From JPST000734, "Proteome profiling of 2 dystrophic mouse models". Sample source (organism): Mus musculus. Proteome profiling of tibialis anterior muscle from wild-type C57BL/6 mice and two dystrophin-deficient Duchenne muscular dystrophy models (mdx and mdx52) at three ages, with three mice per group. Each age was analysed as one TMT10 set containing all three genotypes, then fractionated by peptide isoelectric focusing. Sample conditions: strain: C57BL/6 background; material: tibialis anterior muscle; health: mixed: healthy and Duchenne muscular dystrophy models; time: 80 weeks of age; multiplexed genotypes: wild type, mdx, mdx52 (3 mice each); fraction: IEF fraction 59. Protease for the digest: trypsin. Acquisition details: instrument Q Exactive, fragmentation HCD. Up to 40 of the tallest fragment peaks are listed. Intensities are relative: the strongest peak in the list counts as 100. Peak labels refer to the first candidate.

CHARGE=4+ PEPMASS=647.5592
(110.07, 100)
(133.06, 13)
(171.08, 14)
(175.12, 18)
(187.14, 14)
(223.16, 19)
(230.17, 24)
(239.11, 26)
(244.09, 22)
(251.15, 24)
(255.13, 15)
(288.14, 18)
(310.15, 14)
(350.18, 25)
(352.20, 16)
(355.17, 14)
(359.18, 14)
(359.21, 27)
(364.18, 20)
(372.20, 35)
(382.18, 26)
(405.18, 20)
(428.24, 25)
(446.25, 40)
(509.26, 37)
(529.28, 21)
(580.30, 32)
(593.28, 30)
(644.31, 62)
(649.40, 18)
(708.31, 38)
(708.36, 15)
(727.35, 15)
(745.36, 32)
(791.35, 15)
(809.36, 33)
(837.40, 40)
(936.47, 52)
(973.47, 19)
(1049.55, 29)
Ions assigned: 175.12 is y_1 +R; 359.21 is b_1 +(tmt)-E; 446.25 is b_2 +S; 593.28 is b_3 +M(ox); 708.31 is b_4 +D; 809.36 is b_5 +T; 372.20 is y_3-CH4SO; 509.26 is y_4-CH4SO; 580.30 is y_5-CH4SO; 708.36 is y_6-CH4SO; 837.40 is y_7-CH4SO; 936.47 is y_8-CH4SO; 1049.55 is y_9-CH4SO; 428.24 is b_2-H2O; 529.28 is b_3-CH4SO; 644.31 is b_4-CH4SO; 745.36 is b_5-CH4SO; 791.35 is b_5-H2O; 973.47 is b_7-CH4SO; 310.15 is internal ATH; 352.20 is internal THL; 110.07 is Imm-H; 230.17 is intact tag
Likeliest peptide: (tmt)-ESM(ox)DTIDQATHLVEQAHNM(ox)R, very likely, 90%
Modified residues: a TMT 6/10/11-plex tag on the N-terminus, oxidation on M3 and oxidation on M19 | Monoisotopic mass: 2586.2005 Da | Precursor mass error: +2.8 ppm | Share of listed intensity explained: 70% | Observed mass: 2586.208 Da | Order taken from the database: I6-M19